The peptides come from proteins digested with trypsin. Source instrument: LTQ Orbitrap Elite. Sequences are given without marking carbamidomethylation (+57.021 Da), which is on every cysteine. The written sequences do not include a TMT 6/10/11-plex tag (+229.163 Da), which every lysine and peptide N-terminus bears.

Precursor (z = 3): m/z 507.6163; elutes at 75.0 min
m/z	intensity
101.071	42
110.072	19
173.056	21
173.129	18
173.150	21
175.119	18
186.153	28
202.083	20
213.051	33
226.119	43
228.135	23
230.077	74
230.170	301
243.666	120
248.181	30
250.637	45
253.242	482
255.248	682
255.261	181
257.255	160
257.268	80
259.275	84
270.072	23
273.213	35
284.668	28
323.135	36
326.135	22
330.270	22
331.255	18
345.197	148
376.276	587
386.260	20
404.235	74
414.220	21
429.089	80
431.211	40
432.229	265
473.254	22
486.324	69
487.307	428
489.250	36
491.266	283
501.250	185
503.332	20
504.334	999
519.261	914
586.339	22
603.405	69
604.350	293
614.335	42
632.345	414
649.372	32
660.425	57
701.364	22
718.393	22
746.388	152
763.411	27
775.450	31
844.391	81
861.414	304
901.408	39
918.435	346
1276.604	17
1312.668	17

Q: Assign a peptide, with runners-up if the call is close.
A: DSSLNDGVQK
Assignment confidence: 0.99

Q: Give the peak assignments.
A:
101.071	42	imm. Q
110.072	19	unknown
173.056	21	internal DG
173.129	18	unknown
173.150	21	unknown
175.119	18	unknown
186.153	28	unknown
202.083	20	internal ND-28
213.051	33	unknown
226.119	43	unknown
228.135	23	internal LN
230.077	74	internal ND
230.170	301	tag ion
243.666	120	unknown
248.181	30	unknown
250.637	45	unknown
253.242	482	unknown
255.248	682	unknown
255.261	181	unknown
257.255	160	unknown
257.268	80	unknown
259.275	84	unknown
270.072	23	unknown
273.213	35	unknown
284.668	28	unknown
323.135	36	unknown
326.135	22	unknown
330.270	22	unknown
331.255	18	unknown
345.197	148	b1
376.276	587	y1
386.260	20	unknown
404.235	74	a2
414.220	21	b2-18
429.089	80	unknown
431.211	40	unknown
432.229	265	b2
473.254	22	unknown
486.324	69	y2-18
487.307	428	y2-17
489.250	36	unknown
491.266	283	a3
501.250	185	b3-18
503.332	20	unknown
504.334	999	y2
519.261	914	b3
586.339	22	unknown
603.405	69	y3
604.350	293	a4
614.335	42	b4-18
632.345	414	b4
649.372	32	unknown
660.425	57	y4
701.364	22	unknown
718.393	22	a5
746.388	152	b5
763.411	27	unknown
775.450	31	y5
844.391	81	b6-17
861.414	304	b6
901.408	39	b7-17
918.435	346	b7
1276.604	17	unknown
1312.668	17	unknown